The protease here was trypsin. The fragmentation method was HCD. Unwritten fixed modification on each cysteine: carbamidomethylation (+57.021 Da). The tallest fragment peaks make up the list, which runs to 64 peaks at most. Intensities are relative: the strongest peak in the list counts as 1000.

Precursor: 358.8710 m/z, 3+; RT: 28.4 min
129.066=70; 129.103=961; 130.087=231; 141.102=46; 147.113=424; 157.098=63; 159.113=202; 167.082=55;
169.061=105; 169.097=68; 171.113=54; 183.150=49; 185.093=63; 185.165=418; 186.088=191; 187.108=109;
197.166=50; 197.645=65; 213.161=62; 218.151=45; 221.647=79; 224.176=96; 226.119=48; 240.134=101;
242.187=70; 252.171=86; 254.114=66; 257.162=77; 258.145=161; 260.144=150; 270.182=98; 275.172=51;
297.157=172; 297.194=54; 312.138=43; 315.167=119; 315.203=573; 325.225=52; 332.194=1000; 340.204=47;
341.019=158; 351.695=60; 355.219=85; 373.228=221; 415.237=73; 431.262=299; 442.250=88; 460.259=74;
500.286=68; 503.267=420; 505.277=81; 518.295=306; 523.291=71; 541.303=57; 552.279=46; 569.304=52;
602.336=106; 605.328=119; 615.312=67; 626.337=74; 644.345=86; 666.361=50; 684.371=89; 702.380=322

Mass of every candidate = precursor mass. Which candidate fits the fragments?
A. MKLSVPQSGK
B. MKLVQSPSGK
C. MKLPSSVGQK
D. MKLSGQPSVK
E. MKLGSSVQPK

The answer is MKLPSSVGQK, option C.

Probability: 99%
Fragment annotation:
m/z 147.113: y1
m/z 275.172: y2
m/z 332.194: y3
m/z 431.262: y4
m/z 518.295: y5
m/z 605.328: y6
m/z 702.380: y7
m/z 351.695: y7^2+
m/z 260.144: b2
m/z 373.228: b3
m/z 644.345: b6
m/z 129.103: y1-18
m/z 130.087: y1-17
m/z 257.162: y2-18
m/z 258.145: y2-17
m/z 315.167: y3-17
m/z 500.286: y5-18
m/z 684.371: y7-18
m/z 355.219: b3-18
m/z 626.337: b6-18
m/z 157.098: internal-VG
m/z 159.113: internal-SV-28
m/z 167.082: internal-PS-18
m/z 169.097: internal-SV-18
m/z 185.093: internal-PS
m/z 186.088: internal-GQ
m/z 187.108: internal-SV
m/z 242.187: internal-KL